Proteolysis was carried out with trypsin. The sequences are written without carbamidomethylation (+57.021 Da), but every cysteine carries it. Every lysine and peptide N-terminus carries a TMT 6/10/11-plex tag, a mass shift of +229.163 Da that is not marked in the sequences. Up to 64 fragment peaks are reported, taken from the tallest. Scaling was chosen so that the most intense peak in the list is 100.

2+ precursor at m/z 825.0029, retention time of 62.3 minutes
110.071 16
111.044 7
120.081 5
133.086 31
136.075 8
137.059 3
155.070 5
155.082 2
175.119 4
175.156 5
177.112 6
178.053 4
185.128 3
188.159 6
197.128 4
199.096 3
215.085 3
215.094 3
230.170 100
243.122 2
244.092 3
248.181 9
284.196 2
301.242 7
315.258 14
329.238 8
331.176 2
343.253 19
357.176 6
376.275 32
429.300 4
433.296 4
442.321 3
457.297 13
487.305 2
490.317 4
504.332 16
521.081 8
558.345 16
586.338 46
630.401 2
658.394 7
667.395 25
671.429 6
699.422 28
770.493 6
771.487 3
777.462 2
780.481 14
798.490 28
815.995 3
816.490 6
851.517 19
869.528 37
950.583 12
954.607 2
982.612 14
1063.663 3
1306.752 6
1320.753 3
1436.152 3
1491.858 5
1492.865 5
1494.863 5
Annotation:
376.28,y1 +K
504.33,y2 +Q
667.40,y3 +Y
780.48,y4 +I
851.52,y5 +A
950.58,y6 +V
1063.66,y7 +I
1306.75,y9 +NE
343.25,b1 +L
457.30,b2 +N
586.34,b3 +E
699.42,b4 +I
798.49,b5 +V
869.53,b6 +A
982.61,b7 +I
487.31,y2-NH3
315.26,a1
429.30,a2
558.35,a3
671.43,a4
770.49,a5
816.00,p-H2O²⁺
816.49,p-NH3²⁺
185.13,internal AI
244.09,internal NE
284.20,internal IVA
357.18,internal NEI
136.08,Y immonium
230.17,whole tag
Shortlist:
#1 LNEIVAIYQK (very strong, 99%)
Neutral mass: 1647.991 Da; Order not fixed by the main ion series: none